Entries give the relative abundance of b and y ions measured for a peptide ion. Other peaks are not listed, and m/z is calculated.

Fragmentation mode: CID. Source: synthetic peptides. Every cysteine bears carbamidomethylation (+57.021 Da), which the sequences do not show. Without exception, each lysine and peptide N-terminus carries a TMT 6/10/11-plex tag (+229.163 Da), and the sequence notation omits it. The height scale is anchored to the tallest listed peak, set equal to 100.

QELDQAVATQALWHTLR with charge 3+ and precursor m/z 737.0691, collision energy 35
263.66 1 y_4^2
288.20 6 y_2
356.70 9 y_5^2
358.23 19 b_1
389.25 26 y_3
413.24 10 y_6^2
448.76 16 y_7^2
487.27 21 b_2
512.79 4 y_8^2
526.31 77 y_4
563.31 20 y_9^2
598.83 17 y_10^2
600.36 30 b_3
648.36 17 y_11^2
683.88 15 y_12^2
712.39 96 y_5
715.38 53 b_4
747.91 2 y_13^2
805.43 2 y_14^2
825.47 66 y_6
843.44 46 b_5
861.97 4 y_15^2
896.51 74 y_7
910.98 29 b_14^2
914.48 100 b_6
926.49 3 y_16^2
961.50 21 b_15^2
1013.55 57 b_7
1018.04 10 b_16^2
1024.57 34 y_8
1084.58 29 b_8
1125.62 37 y_9
1185.63 9 b_9
1196.65 34 y_10
1295.72 7 y_11
1313.69 3 b_10
1366.76 2 y_12
1384.73 4 b_11
1497.81 6 b_12
1683.89 2 b_13

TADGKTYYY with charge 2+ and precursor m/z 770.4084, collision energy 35
331.22 8 b_1
345.14 1 y_2
402.26 5 b_2
466.28 8 b_5^2
508.21 6 y_3
516.81 9 b_6^2
517.28 100 b_3
574.30 1 b_4
598.34 33 b_7^2
679.87 79 b_8^2
931.56 2 b_5
966.51 2 y_5
1023.53 82 y_6
1138.56 7 y_7
1195.67 1 b_7
1209.60 8 y_8

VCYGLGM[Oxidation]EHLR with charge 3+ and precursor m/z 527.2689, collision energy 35
175.12 16 y_1
213.13 7 y_3^2
277.66 2 y_4^2
288.20 20 y_2
329.24 5 b_1
351.17 12 y_5^2
379.68 56 y_6^2
425.26 28 y_3
436.23 21 y_7^2
464.74 15 y_8^2
489.27 45 b_2
546.27 6 y_9^2
554.30 33 y_4
626.28 3 y_10^2
646.80 47 b_9^2
652.33 17 b_3
701.34 17 y_5
703.34 49 b_10^2
709.35 100 b_4
758.36 67 y_6
822.44 30 b_5
871.45 7 y_7
879.46 16 b_6
928.47 7 y_8
1026.49 1 b_7
1091.53 1 y_9
1155.54 2 b_8

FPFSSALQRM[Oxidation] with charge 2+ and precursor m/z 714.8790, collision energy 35
377.24 67 b_1
450.21 1 y_3
474.29 2 b_2
526.76 2 y_9^2
563.30 2 y_4
621.36 5 b_3
632.36 46 b_9^2
634.33 2 y_5
708.39 4 b_4
721.37 1 y_6
795.42 5 b_5
808.40 5 y_7
866.46 14 b_6
955.47 3 y_8
979.55 15 b_7
1052.52 100 y_9
1107.60 10 b_8

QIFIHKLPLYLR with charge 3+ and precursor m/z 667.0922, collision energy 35
288.20 1 y_2
331.21 2 y_5^2
358.23 26 b_1
434.77 5 b_5^2
451.27 4 y_3
471.31 18 b_2
564.35 2 y_4
566.38 28 y_7^2
613.39 100 b_6^2
618.38 22 b_3
634.91 48 y_8^2
669.94 14 b_7^2
691.45 19 y_9^2
718.46 6 b_8^2
731.47 25 b_4
764.98 44 y_10^2
774.49 39 y_6
775.01 20 b_9^2
821.52 33 y_11^2
856.54 44 b_10^2
868.52 14 b_5
913.08 43 b_11^2
1131.75 4 y_7
1268.80 4 y_8
1338.87 2 b_7
1381.89 1 y_9
1528.96 1 y_10

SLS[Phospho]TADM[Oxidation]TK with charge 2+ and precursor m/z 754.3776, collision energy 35
317.20 8 b_1
370.20 3 y_4^2
376.28 33 y_1
430.29 25 b_2
477.32 17 y_2
539.74 2 y_7^2
596.28 3 y_8^2
597.28 23 b_3
624.36 100 y_3
698.33 11 b_4
739.39 43 y_4
769.37 14 b_5
810.42 15 y_5
884.40 66 b_6
911.47 56 y_6
1031.43 10 b_7
1078.47 16 y_7
1132.48 9 b_8
1191.55 7 y_8

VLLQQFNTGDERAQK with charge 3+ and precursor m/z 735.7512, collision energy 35
288.19 1 y_3^2
329.24 16 b_1
366.24 18 y_4^2
376.28 26 y_1
430.76 100 y_5^2
442.32 17 b_2
488.27 5 y_6^2
504.33 9 y_2
516.79 4 y_7^2
555.41 17 b_3
567.31 6 y_8^2
575.37 17 y_3
624.33 8 y_9^2
683.47 16 b_4
697.86 14 y_10^2
731.47 1 y_4
761.89 12 y_11^2
811.52 10 b_5
815.94 13 b_12^2
825.92 11 y_12^2
851.46 5 b_13^2
860.52 12 y_5
882.47 32 y_13^2
915.49 15 b_14^2
939.01 64 y_14^2
958.59 10 b_6
975.54 1 y_6
1032.56 2 y_7
1072.64 6 b_7
1133.61 1 y_8
1173.68 2 b_8
1230.70 2 b_9
1247.65 2 y_9
1345.73 27 b_10
1394.72 2 y_10
1474.77 2 b_11

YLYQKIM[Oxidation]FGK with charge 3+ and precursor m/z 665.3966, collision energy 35
393.23 20 b_1
433.30 40 y_2
506.32 20 b_2
577.85 100 b_5^2
580.37 40 y_3
634.39 80 b_6^2
707.91 40 b_7^2
727.40 20 y_4
744.94 40 y_8^2
781.45 20 b_8^2
801.48 40 y_9^2